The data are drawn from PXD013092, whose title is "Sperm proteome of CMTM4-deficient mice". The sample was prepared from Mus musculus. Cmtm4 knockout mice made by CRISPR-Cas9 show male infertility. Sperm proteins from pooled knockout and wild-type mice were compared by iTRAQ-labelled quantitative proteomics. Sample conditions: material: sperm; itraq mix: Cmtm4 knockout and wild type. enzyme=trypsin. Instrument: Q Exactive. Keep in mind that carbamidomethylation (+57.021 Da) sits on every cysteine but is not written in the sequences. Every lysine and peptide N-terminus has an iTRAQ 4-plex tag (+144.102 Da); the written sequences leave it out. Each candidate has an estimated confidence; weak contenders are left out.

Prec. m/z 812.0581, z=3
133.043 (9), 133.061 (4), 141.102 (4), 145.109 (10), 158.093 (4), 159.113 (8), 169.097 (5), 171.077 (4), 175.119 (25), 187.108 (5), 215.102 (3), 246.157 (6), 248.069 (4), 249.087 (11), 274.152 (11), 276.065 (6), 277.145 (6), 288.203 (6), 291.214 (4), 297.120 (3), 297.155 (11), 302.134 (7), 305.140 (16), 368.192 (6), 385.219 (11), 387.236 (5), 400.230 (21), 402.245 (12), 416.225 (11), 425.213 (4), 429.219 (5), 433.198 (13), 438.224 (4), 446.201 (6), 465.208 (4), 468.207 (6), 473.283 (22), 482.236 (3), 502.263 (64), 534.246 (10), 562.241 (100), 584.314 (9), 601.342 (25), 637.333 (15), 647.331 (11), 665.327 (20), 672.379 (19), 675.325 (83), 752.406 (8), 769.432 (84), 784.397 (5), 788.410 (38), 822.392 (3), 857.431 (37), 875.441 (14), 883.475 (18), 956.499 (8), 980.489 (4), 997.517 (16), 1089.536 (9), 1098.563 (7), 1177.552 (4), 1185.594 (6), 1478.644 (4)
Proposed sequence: CQEILSVDCSTNNPAQANLR
Match confidence: near certain
Could also be: -
Mass error: +1.1 ppm; Bonds covered: 18 of 19; Organism: Mus musculus; Precursor neutral mass: 2433.152 Da; Order not fixed by the main ion series: V7-D8
Ion assignments: 133.043 [imm. C(cam)]; 141.102 [internal PA-CO]; 145.109 [tag ion]; 158.093 [y1-NH3]; 159.113 [internal SV-CO]; 169.097 [internal PA]; 175.119 [y1]; 187.108 [internal SV]; 215.102 [internal VD]; 248.069 [internal CS]; 276.065 [internal DC]; 277.145 [a1]; 288.203 [y2]; 297.155 [internal PAQ]; 302.134 [internal SVD]; 305.140 [b1]; 368.192 [internal PAQA]; 385.219 [y7^2]; 402.245 [y3]; 433.198 [b2]; 473.283 [y4]; 482.236 [internal PAQAN]; 534.246 [a3]; 562.241 [b3]; 584.314 [y5-NH3]; 601.342 [y5]; 647.331 [a4]; 672.379 [y6]; 675.325 [b4]; 752.406 [y7-NH3]; 769.432 [y7]; 788.410 [b5]; 857.431 [b6-H2O]; 875.441 [b6]; 883.475 [y8]; 956.499 [b7-H2O]; 980.489 [y9-NH3]; 997.517 [y9]; 1089.536 [b8]; 1098.563 [y10]; 1185.594 [y11]